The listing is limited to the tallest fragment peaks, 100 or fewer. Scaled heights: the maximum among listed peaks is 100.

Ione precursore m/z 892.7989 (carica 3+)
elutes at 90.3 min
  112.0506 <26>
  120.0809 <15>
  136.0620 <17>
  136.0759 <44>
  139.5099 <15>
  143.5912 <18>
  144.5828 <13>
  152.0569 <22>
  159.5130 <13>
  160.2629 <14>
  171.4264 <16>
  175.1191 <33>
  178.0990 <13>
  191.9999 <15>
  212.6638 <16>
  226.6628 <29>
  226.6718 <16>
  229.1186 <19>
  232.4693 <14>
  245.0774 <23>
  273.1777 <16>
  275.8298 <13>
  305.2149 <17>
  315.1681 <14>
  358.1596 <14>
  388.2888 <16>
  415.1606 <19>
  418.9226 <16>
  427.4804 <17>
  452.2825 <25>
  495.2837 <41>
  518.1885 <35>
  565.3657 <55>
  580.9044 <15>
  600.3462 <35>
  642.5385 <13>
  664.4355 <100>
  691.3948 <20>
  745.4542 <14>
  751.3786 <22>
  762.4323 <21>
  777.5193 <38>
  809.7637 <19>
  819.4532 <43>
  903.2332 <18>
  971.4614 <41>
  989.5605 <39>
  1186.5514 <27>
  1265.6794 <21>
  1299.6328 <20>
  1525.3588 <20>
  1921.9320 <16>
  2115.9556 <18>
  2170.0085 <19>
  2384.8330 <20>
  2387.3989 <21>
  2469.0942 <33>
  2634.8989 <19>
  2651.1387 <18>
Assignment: [TMTpro]-FLVLDEADGLLSQGYSDFINR [0.90]
Modifications: a TMTpro tag on the N-terminus
Formula: C115[13C]7H187N27[15N]2O38
Calculated mass: 2675.3767 Da
Error: -0.7 ppm
Protein match: ATP-dependent RNA helicase DDX1 (DDX1, Q92499)
Taxon: Homo sapiens
Matched peaks: 120.0809 immonium F; 136.0759 immonium Y; 175.1191 y1; 305.2149 intact tag; 358.1596 int. LDE; 452.2825 b1; 565.3657 b2; 664.4355 b3; 751.3786 y6; 777.5193 b4; 971.4614 y8; 1186.5514 y10; 1299.6328 y11

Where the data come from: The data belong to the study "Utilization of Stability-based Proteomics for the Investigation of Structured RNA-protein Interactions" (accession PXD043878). The analysed material came from Homo sapiens. Experimental condition: strain: LNCaP; material: nuclear lysate. Protease used: trypsin. MS/MS on Orbitrap Exploris 480, fragmentation by HCD.